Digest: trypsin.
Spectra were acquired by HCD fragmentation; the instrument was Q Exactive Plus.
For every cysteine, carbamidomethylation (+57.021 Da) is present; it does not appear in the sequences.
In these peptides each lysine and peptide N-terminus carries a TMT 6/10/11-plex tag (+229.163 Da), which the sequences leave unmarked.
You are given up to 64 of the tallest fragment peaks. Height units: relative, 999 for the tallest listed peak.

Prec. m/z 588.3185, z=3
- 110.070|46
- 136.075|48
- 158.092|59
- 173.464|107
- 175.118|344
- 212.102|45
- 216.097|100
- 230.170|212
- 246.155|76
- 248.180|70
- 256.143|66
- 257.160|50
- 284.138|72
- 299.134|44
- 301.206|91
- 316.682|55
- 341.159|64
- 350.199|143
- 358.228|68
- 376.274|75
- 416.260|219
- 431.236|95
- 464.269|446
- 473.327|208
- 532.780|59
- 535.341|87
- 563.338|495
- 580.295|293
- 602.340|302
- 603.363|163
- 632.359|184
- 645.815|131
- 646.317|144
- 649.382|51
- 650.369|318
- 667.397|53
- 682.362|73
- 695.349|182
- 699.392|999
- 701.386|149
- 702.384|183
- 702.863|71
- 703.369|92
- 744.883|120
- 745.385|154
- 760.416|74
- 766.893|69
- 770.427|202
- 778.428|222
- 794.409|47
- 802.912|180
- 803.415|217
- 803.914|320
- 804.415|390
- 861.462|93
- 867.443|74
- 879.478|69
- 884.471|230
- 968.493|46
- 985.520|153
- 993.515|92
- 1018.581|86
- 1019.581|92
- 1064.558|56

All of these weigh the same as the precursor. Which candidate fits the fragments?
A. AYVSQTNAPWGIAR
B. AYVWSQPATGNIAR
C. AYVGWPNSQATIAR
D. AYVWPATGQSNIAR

AYVSQTNAPWGIAR, candidate A.

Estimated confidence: 99%
Peak annotations:
| m/z | ion |
|---|---|
| 136.075 | imm(Y) |
| 158.092 | y(1)-NH3 |
| 175.118 | y(1) |
| 216.097 | SQ internal |
| 230.170 | intact tag |
| 246.155 | y(2) |
| 256.143 | PW-CO internal |
| 284.138 | PW internal |
| 301.206 | b(1) |
| 341.159 | PWG internal |
| 350.199 | y(6)++ |
| 416.260 | y(4) |
| 464.269 | b(2) |
| 535.341 | a(3) |
| 563.338 | b(3) |
| 602.340 | y(5) |
| 632.359 | b(4)-H2O |
| 650.369 | b(4) |
| 682.362 | y(6)-NH3 |
| 699.392 | y(6) |
| 760.416 | b(5)-H2O |
| 770.427 | y(7) |
| 778.428 | b(5) |
| 861.462 | b(6)-H2O |
| 867.443 | y(8)-NH3 |
| 879.478 | b(6) |
| 884.471 | y(8) |
| 968.493 | y(9)-NH3 |
| 985.520 | y(9) |
| 993.515 | b(7) |
| 1064.558 | b(8) |